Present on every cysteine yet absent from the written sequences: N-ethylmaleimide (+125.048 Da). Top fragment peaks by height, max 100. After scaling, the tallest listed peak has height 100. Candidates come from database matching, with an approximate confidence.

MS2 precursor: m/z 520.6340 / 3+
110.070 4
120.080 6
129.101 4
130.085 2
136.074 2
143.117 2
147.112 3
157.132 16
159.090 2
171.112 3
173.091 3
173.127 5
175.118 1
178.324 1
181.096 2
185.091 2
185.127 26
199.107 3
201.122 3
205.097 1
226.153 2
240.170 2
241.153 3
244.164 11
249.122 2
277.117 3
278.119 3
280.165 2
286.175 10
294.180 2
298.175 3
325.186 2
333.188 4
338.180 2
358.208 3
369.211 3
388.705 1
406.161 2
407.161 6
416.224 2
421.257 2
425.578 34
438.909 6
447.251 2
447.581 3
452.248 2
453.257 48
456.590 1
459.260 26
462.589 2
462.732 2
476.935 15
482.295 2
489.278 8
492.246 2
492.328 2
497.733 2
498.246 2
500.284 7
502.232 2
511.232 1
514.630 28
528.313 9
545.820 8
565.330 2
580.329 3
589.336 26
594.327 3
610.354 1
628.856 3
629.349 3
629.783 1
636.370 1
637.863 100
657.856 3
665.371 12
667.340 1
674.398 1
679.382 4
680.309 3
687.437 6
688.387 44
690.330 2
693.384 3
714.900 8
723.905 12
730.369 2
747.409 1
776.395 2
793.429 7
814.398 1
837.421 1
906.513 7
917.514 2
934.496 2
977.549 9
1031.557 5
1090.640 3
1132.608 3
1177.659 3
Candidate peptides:
1. LATPSLALQHGLNPK (99%)
Modified residues: none
Monoisotopic mass: 1558.8831 Da
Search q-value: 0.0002
Neutral mass: 1558.880 Da
Assigned peaks: 147.112 [y1], 244.164 [y2], 358.208 [y3], 528.313 [y5], 665.371 [y6], 333.188 [y6^2+], 793.429 [y7], 906.513 [y8], 977.549 [y9], 489.278 [y9^2+], 1090.640 [y10], 545.820 [y10^2+], 1177.659 [y11], 589.336 [y11^2+], 637.863 [y12^2+], 425.578 [y12^3+], 688.387 [y13^2+], 459.260 [y13^3+], 723.905 [y14^2+], 185.127 [b2], 286.175 [b3], 129.101 [y1-H2O], 130.085 [y1-NH3], 226.153 [y2-H2O], 776.395 [y7-NH3], 388.705 [y7-NH3^2+], 580.329 [y11-H2O^2+], 628.856 [y12-H2O^2+], 629.349 [y12-NH3^2+], 679.382 [y13-H2O^2+], 714.900 [y14-H2O^2+], 452.248 [b5-H2O], 565.330 [b6-H2O], 636.370 [b7-H2O], 157.132 [a2], 514.630 [parent-H2O^3+], 143.117 [int. GL-CO], 171.112 [int. GL], 173.091 [int. AT], 173.127 [int. SL-CO], 181.096 [int. TP-H2O], 185.091 [int. PS], 199.107 [int. TP], 201.122 [int. SL], 280.165 [int. PSL-H2O], 298.175 [int. PSL], 325.186 [int. LNP], 369.211 [int. PSLA], 482.295 [int. PSLAL], 610.354 [int. PSLALQ], 110.070 [imm. H]

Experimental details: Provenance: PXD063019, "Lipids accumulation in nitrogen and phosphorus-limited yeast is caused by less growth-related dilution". Organisms in this study: Yarrowia lipolytica and Rhodotorula toruloides. The protein sample was treated with trypsin for digestion. These are HCD spectra.